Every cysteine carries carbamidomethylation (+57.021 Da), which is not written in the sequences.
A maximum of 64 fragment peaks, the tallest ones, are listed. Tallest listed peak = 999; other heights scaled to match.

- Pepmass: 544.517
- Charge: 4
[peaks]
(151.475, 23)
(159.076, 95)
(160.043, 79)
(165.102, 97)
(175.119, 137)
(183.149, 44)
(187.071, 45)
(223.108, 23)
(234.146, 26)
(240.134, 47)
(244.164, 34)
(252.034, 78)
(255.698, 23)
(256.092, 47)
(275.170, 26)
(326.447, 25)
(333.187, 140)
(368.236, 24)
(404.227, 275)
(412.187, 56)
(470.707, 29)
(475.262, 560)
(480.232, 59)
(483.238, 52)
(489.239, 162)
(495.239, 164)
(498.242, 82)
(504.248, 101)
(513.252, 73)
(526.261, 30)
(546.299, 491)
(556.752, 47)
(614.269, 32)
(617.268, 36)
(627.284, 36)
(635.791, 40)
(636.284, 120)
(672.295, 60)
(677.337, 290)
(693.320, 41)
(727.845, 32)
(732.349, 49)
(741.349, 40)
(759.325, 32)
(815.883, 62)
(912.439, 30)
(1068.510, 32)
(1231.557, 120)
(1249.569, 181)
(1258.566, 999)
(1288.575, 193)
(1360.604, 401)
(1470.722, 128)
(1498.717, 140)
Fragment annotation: 175.119 = y_1, 333.187 = y_3, 404.227 = y_4, 475.262 = y_5, 546.299 = y_6, 677.337 = y_7, 159.076 = b_2, 759.325 = b_8, 1288.575 = b_13, 693.320 = b_14²⁺, 1498.717 = b_15, 256.092 = b_3-H2O, 635.791 = b_13-H2O²⁺, 636.284 = b_13-NH3²⁺, 741.349 = b_15-NH3²⁺, 1470.722 = a_15, 187.071 = int. DA
ID: GTDANKGDKEGNTPLMAAASAR
Probability: 90%
Formula: C87H147N29O34S
Taxon: Flavobacterium johnsoniae
Neutral mass: 2174.039 Da

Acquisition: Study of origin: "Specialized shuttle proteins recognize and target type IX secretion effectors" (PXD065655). The sample was taken from Flavobacterium johnsoniae. Sample conditions: strain: CJ1827 (streptomycin-resistant derivative of ATCC 17061); material: cell lysate; medium: Casitone Yeast Extract (CYE); extract: anti-GFP co-immunoprecipitation after DSSO cross-linking. enzyme=trypsin. The spectra were recorded on Q Exactive Plus. Where isotope peaks gave a fragment's charge, it was converted to its singly charged m/z.